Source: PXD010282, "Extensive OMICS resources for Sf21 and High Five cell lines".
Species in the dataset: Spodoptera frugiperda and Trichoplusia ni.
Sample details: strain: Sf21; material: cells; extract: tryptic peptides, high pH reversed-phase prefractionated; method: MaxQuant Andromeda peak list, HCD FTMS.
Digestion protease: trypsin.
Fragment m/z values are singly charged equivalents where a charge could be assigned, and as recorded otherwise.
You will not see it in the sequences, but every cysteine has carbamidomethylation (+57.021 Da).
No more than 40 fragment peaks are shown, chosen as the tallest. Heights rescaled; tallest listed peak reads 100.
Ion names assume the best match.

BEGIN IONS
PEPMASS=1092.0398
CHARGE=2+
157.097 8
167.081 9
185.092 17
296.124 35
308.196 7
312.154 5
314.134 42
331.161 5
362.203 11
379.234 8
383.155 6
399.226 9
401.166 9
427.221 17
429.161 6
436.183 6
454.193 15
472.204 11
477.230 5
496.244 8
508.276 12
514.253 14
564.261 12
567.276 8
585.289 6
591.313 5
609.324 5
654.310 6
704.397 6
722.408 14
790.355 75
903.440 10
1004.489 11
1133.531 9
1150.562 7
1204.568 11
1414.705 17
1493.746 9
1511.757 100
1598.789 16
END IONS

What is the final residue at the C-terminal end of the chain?
Lysine [K].

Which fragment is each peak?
[(362.203, "y_3 +SQK"), (477.230, "y_4 +D"), (564.261, "y_5 +S"), (790.355, "y_7 +PE"), (903.440, "y_8 +L"), (1004.489, "y_9 +T"), (1133.531, "y_10 +E"), (1204.568, "y_11 +A"), (1414.705, "y_13 +PL"), (1511.757, "y_14 +P"), (1598.789, "y_15 +S"), (472.204, "b_5"), (585.289, "b_6 +I"), (1493.746, "y_14-H2O"), (454.193, "b_5-H2O"), (654.310, "b_7-H2O"), (157.097, "internal SP-CO"), (167.081, "internal SP-H2O"), (185.092, "internal SP"), (296.124, "internal PSE-H2O"), (308.196, "internal PPL"), (314.134, "internal PSE"), (379.234, "internal PPLA"), (401.166, "internal SPSE"), (427.221, "internal PSEI"), (429.161, "internal PESD"), (508.276, "internal PPLAE"), (514.253, "internal PSEIS"), (609.324, "internal PPLAET")]

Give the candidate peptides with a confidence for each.
ASPSEISPPLAETLPESDSQK
Reliability: 0.99
Other possibilities: -

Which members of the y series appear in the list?
y3, y4, y5, y7, y8, y9, y10, y11, y13, y14 and y15.

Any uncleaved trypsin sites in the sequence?
No missed cleavages.